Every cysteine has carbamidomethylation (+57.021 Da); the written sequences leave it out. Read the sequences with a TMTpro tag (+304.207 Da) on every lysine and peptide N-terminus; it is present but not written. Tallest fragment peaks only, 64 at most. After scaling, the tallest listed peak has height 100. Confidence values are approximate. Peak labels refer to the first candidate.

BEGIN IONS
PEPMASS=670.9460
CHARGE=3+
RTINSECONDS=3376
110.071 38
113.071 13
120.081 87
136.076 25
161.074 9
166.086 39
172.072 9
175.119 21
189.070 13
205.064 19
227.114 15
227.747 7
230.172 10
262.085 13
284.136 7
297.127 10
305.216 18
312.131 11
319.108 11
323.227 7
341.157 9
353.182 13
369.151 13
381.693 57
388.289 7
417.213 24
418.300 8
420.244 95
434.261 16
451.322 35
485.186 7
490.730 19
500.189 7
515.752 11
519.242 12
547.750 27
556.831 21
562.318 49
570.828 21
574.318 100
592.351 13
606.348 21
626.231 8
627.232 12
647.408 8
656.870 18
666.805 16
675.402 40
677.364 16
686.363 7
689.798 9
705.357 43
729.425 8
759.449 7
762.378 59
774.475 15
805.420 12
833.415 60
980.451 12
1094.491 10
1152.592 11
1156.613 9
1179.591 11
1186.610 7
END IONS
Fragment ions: F immonium (120.08) | y1 (166.09) | int. GGG (172.07) | int. M[Oxidation]GG (262.09) | y2 (297.13) | tag ion (305.22) | int. GGM[Oxidation]G (319.11) | b1 (420.24) | b3 (574.32) | a4 (677.36) | b4 (705.36) | b5 (762.38) | a6 (805.42) | b6 (833.42) | b7 (980.45) | b9 (1094.49)
Plausible peptides:
- DPGMGAM[Oxidation]GGM[Oxidation]GGGMGGGMF (0.45)
- DPGMGAM[Oxidation]GGMGGGM[Oxidation]GGGMF (0.45)
- DPGMGAM[Oxidation]GGMGGGMGGGM[Oxidation]F (0.05)
The doubt is over which residue is modified.
Protein: 60 kDa heat shock protein, mitochondrial (HSPD1, P10809)
Residues: 555-573
Organism: Homo sapiens
Neutral mass: 2009.816 Da

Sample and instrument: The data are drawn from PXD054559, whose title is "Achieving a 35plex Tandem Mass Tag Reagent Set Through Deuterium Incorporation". This sample is of Homo sapiens origin. Sample details: material: cells. Digest: trypsin. The peptide ions were fragmented by HCD.